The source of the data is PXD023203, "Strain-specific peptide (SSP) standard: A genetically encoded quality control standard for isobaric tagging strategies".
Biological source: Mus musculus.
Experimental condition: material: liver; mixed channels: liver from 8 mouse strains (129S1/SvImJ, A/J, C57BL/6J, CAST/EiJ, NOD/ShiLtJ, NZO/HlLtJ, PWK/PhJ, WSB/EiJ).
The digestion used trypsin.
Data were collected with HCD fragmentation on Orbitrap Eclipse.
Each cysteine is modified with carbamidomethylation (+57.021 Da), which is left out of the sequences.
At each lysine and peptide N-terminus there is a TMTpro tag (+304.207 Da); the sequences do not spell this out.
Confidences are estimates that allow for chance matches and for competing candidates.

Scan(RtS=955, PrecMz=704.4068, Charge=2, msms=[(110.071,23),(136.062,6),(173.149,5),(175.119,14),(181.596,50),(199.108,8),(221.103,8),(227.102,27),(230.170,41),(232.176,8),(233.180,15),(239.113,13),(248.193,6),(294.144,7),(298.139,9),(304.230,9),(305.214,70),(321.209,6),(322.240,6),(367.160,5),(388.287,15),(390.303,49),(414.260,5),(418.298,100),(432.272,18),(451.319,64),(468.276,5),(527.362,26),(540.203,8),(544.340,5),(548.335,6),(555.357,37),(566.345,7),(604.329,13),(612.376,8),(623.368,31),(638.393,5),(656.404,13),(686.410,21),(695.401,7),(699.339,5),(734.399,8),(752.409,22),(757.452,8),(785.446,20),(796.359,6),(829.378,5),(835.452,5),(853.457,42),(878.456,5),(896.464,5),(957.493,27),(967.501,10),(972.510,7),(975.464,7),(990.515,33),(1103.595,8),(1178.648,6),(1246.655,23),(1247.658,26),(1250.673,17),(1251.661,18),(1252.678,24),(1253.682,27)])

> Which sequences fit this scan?
#1 LHTEGDK | firm

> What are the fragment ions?
Imm-H 110.071; internal-HT-H2O 221.103; internal-HT 239.113; whole tag 305.214; a1 390.303; b1 418.298; y1 451.319; a2 527.362; y2-H2O 548.335; b2 555.357; y2 566.345; y3 623.368; b3-H2O 638.393; b3 656.404; precursor-H2O 2+ 695.401; y4-H2O 734.399; y4 752.409; a4 757.452; b4 785.446; y5-H2O 835.452; y5 853.457; b6 957.493; y6-H2O 972.510; y6 990.515